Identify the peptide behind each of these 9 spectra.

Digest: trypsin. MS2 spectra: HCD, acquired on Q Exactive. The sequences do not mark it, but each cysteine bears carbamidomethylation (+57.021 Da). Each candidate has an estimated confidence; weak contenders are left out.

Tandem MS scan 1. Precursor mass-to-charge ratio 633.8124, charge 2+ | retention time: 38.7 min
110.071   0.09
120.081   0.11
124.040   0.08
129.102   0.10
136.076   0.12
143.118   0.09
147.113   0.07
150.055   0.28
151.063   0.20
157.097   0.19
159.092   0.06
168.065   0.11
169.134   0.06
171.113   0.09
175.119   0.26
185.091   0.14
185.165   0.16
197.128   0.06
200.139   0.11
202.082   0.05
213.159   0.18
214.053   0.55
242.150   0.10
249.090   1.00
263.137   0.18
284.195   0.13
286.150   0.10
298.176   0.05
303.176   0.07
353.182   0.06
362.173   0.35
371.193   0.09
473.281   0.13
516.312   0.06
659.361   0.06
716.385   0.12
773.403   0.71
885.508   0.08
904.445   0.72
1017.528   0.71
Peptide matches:
#1 TM(ox)IMGGWGIQR as its M+1 isotope (0.99)
Fragment ions: 175.119 is y1, 303.176 is y2, 473.281 is y4, 659.361 is y5, 716.385 is y6, 773.403 is y7, 904.445 is y8, 1017.528 is y9, 249.090 is b2, 362.173 is b3, 286.150 is y2-NH3, 185.091 is b2-CH4SO, 298.176 is b3-CH4SO, 143.118 is int GI-CO, 171.113 is int GI, 242.150 is int IQ, 159.092 is immonium W

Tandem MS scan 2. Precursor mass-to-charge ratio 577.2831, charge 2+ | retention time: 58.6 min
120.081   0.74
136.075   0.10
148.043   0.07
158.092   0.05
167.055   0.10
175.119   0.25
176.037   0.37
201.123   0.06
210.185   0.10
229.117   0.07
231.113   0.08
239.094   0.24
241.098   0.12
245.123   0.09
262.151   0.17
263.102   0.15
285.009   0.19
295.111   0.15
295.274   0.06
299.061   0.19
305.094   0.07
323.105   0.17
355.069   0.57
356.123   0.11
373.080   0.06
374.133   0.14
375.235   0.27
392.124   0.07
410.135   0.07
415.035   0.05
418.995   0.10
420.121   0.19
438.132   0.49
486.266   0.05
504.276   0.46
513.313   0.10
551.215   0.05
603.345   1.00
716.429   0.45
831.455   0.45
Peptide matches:
#1 (fo)-M(ox)FDIVELSR (0.90)
Fragment ions: 175.119 is y1, 262.151 is y2, 375.235 is y3, 504.276 is y4, 603.345 is y5, 716.429 is y6, 831.455 is y7, 176.037 is b1, 323.105 is b2, 438.132 is b3, 551.215 is b4, 158.092 is y1-NH3, 245.123 is y2-NH3, 486.266 is y4-H2O, 305.094 is b2-H2O, 374.133 is b3-CH4SO, 420.121 is b3-H2O, 148.043 is a1, 295.111 is a2, 410.135 is a3, 201.123 is int LS, 229.117 is int DI, 263.102 is int FD, 120.081 is immonium F

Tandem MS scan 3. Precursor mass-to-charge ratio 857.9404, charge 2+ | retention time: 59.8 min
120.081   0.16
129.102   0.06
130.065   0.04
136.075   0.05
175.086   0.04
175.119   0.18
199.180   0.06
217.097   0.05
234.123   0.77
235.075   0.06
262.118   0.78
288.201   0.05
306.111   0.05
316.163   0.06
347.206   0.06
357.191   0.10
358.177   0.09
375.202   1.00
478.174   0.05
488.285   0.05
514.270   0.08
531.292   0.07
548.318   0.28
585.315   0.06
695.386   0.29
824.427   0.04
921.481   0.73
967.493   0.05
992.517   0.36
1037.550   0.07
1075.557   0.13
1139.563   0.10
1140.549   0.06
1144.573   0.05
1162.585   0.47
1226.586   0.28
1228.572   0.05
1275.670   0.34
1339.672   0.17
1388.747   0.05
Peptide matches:
#1 NFIISM(ox)APEFPYLR as its M+1 isotope (0.99)
Fragment ions: 175.119 is y1, 288.201 is y2, 548.318 is y4, 695.386 is y5, 824.427 is y6, 921.481 is y7, 992.517 is y8, 1139.563 is y9, 1226.586 is y10, 1339.672 is y11, 262.118 is b2, 375.202 is b3, 488.285 is b4, 531.292 is y4-NH3, 1075.557 is y9-CH4SO, 1162.585 is y10-CH4SO, 1275.670 is y11-CH4SO, 1388.747 is y12-CH4SO, 357.191 is b3-H2O, 358.177 is b3-NH3, 234.123 is a2, 347.206 is a3, 235.075 is int SM(ox), 306.111 is int SM(ox)A, 120.081 is immonium F, 136.075 is immonium Y

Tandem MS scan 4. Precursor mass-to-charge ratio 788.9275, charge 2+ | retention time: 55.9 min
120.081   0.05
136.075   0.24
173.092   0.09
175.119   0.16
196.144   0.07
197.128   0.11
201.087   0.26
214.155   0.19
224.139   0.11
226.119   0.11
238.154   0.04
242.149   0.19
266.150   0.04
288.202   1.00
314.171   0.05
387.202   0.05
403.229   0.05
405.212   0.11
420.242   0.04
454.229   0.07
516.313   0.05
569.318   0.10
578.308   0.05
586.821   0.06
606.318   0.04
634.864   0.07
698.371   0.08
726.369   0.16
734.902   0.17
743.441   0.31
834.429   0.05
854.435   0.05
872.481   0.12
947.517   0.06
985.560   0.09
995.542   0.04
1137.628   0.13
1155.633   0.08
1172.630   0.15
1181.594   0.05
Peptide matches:
#1 QLYPQLDLWTTAK (0.99)
Fragment ions: 420.242 is y4, 606.318 is y5, 834.429 is y7, 947.517 is y8, 1172.630 is y10, 586.821 is y10++, 242.149 is b2, 405.212 is b3, 578.308 is y10-NH3++, 224.139 is b2-H2O, 387.202 is b3-H2O, 726.369 is b6-NH3, 214.155 is a2, 454.229 is int PQLD, 136.075 is immonium Y

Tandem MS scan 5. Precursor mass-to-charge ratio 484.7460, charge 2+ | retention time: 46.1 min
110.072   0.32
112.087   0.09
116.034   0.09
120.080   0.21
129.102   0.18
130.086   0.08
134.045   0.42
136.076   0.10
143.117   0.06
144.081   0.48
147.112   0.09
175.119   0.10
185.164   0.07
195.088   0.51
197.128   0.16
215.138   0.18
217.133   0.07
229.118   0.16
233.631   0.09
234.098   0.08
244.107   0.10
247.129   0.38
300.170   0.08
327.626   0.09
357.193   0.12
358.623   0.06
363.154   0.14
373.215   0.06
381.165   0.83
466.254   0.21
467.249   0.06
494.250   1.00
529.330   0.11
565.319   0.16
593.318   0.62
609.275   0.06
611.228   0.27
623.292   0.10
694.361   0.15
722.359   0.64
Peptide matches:
#1 HGWIVEID (0.99)
Fragment ions: 134.045 is y1, 247.129 is y2, 195.088 is b2, 381.165 is b3, 494.250 is b4, 593.318 is b5, 722.359 is b6, 116.034 is y1-H2O, 229.118 is y2-H2O, 363.154 is b3-H2O, 466.254 is a4, 565.319 is a5, 694.361 is a6, 244.107 is int GW, 300.170 is int WI, 357.193 is int GWI, 110.072 is immonium H

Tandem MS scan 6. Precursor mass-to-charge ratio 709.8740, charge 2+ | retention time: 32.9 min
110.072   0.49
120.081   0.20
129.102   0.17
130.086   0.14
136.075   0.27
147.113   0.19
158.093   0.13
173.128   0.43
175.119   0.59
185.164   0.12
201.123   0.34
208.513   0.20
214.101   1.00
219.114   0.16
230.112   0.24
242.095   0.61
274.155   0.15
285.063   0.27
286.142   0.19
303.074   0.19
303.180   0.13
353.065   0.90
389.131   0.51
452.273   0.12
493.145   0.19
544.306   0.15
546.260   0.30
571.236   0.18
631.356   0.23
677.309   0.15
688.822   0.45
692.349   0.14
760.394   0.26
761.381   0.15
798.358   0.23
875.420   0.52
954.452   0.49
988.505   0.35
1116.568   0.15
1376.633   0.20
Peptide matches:
#1 SLTQLDESQLAGR as its M+1 isotope (0.99)
Fragment ions: 175.119 is y1, 303.180 is y3, 631.356 is y6, 760.394 is y7, 875.420 is y8, 988.505 is y9, 1116.568 is y10, 201.123 is b2, 158.093 is y1-NH3, 173.128 is a2

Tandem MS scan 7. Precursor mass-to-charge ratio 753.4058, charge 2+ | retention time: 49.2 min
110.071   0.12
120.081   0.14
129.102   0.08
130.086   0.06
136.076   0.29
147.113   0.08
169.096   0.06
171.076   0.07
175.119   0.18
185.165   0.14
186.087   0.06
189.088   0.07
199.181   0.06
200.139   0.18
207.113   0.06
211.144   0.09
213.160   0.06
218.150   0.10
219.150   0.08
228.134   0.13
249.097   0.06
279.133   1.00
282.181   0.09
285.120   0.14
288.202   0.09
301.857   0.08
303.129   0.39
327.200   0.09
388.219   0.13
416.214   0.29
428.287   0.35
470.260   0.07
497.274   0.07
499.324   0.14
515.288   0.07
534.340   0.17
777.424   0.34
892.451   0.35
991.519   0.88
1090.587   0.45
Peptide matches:
#1 STNLVVDQDFVLR (0.99)
Fragment ions: 175.119 is y1, 288.202 is y2, 534.340 is y4, 777.424 is y6, 892.451 is y7, 991.519 is y8, 1090.587 is y9, 189.088 is b2, 303.129 is b3, 416.214 is b4, 171.076 is b2-H2O, 285.120 is b3-H2O, 497.274 is b5-H2O, 388.219 is a4, 185.165 is int LV-CO, 200.139 is int NL-CO, 213.160 is int LV, 228.134 is int NL, 327.200 is int NLV, 120.081 is immonium F

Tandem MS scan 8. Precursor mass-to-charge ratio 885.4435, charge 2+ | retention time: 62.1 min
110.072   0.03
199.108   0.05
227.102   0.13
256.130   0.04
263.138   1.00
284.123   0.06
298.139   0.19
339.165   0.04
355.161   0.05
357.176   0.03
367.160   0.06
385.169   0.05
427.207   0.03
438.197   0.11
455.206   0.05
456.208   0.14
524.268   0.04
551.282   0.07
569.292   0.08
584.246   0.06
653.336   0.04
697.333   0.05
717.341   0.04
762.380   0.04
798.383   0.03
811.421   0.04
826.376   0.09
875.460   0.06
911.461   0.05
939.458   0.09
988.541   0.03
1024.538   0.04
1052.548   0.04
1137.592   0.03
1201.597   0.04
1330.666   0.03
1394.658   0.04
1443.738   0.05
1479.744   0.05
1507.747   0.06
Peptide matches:
#1 TGPEAILELEHM(ox)GLPF (0.95)
Fragment ions: 263.138 is y2, 717.341 is y6, 1201.597 is y10, 256.130 is b3, 385.169 is b4, 456.208 is b5, 569.292 is b6, 811.421 is b8, 1394.658 is b13, 1507.747 is b14, 653.336 is y6-CH4SO, 1137.592 is y10-CH4SO, 367.160 is b4-H2O, 438.197 is b5-H2O, 551.282 is b6-H2O, 1330.666 is b13-CH4SO, 1443.738 is b14-CH4SO, 357.176 is a4, 1479.744 is a14, 199.108 is int PE-CO, 227.102 is int PE, 284.123 is int GPE, 298.139 is int PEA, 355.161 is int GPEA, 455.206 is int HM(ox)GL, 110.072 is immonium H

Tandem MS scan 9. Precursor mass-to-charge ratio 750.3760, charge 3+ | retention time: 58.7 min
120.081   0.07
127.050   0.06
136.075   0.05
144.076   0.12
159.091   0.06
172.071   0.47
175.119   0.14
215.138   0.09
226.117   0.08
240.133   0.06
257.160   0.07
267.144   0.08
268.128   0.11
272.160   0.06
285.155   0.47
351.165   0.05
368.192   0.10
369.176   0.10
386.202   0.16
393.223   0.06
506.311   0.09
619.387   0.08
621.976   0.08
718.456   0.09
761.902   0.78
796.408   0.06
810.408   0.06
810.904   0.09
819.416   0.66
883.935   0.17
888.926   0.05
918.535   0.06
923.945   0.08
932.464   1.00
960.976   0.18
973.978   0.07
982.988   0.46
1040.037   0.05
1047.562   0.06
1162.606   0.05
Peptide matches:
#1 NGLTPEN(deam)GFRDEAEVLIFAR (0.99)
Fragment ions: 175.119 is y1, 393.223 is y3, 506.311 is y4, 619.387 is y5, 718.456 is y6, 918.535 is y8, 1162.606 is y10, 761.902 is y13++, 819.416 is y14++, 883.935 is y15++, 932.464 is y16++, 982.988 is y17++, 172.071 is b2, 285.155 is b3, 386.202 is b4, 810.408 is y14-H2O++, 810.904 is y14-NH3++, 923.945 is y16-NH3++, 973.978 is y17-H2O++, 267.144 is b3-H2O, 268.128 is b3-NH3, 368.192 is b4-H2O, 369.176 is b4-NH3, 144.076 is a2, 257.160 is a3, 215.138 is int LT, 272.160 is int GLT, 120.081 is immonium F